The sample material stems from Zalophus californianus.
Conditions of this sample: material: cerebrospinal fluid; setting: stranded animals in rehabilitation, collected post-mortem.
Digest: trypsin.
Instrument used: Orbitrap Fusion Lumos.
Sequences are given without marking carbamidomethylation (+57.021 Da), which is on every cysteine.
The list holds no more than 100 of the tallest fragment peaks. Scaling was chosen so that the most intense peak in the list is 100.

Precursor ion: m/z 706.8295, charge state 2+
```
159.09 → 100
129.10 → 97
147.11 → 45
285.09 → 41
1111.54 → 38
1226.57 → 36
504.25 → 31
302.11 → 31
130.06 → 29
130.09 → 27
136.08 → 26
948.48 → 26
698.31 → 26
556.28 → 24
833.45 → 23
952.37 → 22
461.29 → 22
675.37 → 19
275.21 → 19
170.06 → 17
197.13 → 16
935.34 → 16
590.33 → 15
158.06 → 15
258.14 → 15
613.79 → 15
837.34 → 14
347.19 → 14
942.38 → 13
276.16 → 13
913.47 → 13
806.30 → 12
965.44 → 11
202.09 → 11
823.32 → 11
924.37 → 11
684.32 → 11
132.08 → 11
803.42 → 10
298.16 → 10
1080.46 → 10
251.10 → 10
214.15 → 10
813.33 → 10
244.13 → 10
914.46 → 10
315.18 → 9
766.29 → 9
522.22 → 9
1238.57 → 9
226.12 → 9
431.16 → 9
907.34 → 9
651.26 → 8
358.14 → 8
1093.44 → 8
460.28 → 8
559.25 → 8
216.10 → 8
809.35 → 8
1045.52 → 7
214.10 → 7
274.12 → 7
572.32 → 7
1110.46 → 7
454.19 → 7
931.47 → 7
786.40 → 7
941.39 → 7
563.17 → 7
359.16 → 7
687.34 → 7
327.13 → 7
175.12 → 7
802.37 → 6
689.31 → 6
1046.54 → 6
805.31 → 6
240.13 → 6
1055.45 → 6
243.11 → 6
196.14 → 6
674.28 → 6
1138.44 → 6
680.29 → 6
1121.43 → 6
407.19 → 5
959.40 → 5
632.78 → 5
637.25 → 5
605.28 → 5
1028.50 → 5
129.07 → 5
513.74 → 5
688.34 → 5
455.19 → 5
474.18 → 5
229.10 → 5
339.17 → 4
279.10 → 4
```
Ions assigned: 147.11 = y1 +K, 275.21 = y2 +K, 461.29 = y3 +W, 590.33 = y4 +E, 833.45 = y6 +KD, 948.48 = y7 +D, 1111.54 = y8 +Y, 556.28 = y8^2, 1226.57 = y9 +D, 613.79 = y9^2, 302.11 = b2 +WD, 823.32 = b6, 952.37 = b7 +E, 1138.44 = b8 +W, 129.10 = y1-H2O, 130.09 = y1-NH3, 572.32 = y4-H2O, 687.34 = y5-H2O, 605.28 = y9-NH3^2, 805.31 = b6-H2O, 806.30 = b6-NH3, 935.34 = b7-NH3, 274.12 = a2, 924.37 = a7, 1110.46 = a8, 698.31 = precursor-NH3^2, 244.13 = internal DK, 251.10 = internal DY-CO, 279.10 = internal DY, 315.18 = internal WK, 359.16 = internal DKD, 407.19 = internal YDK, 431.16 = internal DEW, 522.22 = internal DYDK, 559.25 = internal KDEW, 136.08 = Imm-Y, 159.09 = Imm-W
Possible identities:
#1 WDYDKDEWKK - confident, 99%
Intensity explained: 55%; Observed mass: 1411.644 Da; Residues whose order the peaks leave open: K5-D6
Probable second peptide in the scan: QLDDKDDEINQQSQLAEK, 3+, precursor 706.34. Ions: 276.16 = y2, 347.19 = y3, 460.28 = y4, 675.37 = y6, 959.40 = b8